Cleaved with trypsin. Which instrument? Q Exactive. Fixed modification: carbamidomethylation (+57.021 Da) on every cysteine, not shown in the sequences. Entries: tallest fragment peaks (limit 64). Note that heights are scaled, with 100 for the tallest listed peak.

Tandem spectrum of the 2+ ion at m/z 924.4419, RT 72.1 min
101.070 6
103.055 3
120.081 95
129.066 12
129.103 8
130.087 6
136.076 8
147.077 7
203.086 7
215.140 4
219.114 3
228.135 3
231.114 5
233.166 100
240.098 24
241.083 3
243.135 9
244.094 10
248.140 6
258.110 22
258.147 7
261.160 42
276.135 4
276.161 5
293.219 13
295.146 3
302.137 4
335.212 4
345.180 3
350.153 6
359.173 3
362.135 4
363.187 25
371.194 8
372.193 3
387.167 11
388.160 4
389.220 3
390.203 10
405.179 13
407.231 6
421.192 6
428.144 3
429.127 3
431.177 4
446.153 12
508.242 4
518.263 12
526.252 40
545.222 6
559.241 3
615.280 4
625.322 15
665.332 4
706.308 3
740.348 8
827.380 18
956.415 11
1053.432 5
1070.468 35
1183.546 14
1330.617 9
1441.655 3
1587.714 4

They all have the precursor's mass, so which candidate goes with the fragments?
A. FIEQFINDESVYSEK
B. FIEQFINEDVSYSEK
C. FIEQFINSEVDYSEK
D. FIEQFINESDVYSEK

D, namely FIEQFINESDVYSEK. Series b and y, matched ions: 12 for A, 12 for B, 12 for C and 14 for D.

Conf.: 0.99
Peak assignments:
363.187 → y3
526.252 → y4
625.322 → y5
740.348 → y6
827.380 → y7
956.415 → y8
1070.468 → y9
1183.546 → y10
1330.617 → y11
1587.714 → y13
261.160 → b2
390.203 → b3
518.263 → b4
665.332 → b5
129.103 → y1-H2O
130.087 → y1-NH3
258.147 → y2-H2O
345.180 → y3-H2O
508.242 → y4-H2O
1053.432 → y9-NH3
1441.655 → y12-NH3
372.193 → b3-H2O
233.166 → a2
215.140 → internal IE-CO
228.135 → internal IN
240.098 → internal EQ-H2O
243.135 → internal IE
244.094 → internal NE
248.140 → internal QF-CO
258.110 → internal EQ
276.135 → internal QF
302.137 → internal SDV
371.194 → internal IEQ
387.167 → internal EQF-H2O
389.220 → internal QFI
405.179 → internal EQF
431.177 → internal ESDV
446.153 → internal NESD
101.070 → imm(Q)
120.081 → imm(F)
136.076 → imm(Y)